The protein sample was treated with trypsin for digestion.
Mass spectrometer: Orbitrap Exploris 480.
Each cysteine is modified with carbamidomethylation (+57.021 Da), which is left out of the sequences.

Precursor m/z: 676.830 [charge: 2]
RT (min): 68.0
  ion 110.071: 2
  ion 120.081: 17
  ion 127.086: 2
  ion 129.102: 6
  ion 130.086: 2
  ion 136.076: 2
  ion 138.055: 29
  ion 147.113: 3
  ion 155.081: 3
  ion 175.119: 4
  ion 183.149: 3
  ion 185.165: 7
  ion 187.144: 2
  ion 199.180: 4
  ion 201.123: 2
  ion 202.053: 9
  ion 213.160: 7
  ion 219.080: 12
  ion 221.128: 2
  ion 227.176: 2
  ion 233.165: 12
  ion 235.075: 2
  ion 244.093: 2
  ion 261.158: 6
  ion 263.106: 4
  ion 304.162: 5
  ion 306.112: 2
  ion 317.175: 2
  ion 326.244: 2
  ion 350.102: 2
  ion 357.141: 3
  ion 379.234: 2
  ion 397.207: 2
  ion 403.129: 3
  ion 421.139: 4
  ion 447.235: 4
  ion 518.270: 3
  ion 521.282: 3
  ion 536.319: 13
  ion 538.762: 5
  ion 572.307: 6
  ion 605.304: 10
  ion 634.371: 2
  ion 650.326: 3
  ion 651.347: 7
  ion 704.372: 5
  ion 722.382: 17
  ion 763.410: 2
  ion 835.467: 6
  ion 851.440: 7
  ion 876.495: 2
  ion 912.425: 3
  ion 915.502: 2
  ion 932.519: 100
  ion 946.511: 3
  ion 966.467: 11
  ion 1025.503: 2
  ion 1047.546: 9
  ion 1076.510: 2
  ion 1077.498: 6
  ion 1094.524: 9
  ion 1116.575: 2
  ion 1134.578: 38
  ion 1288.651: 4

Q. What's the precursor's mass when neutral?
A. Take the m/z, subtract 1.00728, multiply what remains by 2, and you get 1351.645 Da.

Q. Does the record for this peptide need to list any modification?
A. Yes, it is modified: oxidation on M2.

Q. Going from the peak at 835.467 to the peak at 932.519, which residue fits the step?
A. The residue mass of proline (P) is 97.053, which matches the gap of 97.052.

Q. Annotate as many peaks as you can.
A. imm F (120.081), b2-CH4SO (155.081), y1 (175.119), b2 (219.080), int. FL-CO (233.165), int. M(ox)S (235.075), int. FL (261.158), b3 (306.112), int. M(ox)SD (350.102), b4-CH4SO (357.141), int. DPIA (397.207), b4-H2O (403.129), b4 (421.139), y4 (536.319), y5 (651.347), y6-H2O (704.372), y6 (722.382), y7 (835.467), y8 (932.519), y9 (1047.546), b10 (1077.498), y10-H2O (1116.575), y10 (1134.578)

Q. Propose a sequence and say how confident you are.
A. AM(ox)SDPIADFLTR (prob. 99%)

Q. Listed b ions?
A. b2, b3, b4 and b10.

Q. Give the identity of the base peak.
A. m/z 932.519 corresponds to y8, i.e. the last 8 residues (PIADFLTR), charge 1+.

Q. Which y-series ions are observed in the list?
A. y1, y4, y5, y6, y7, y8, y9 and y10.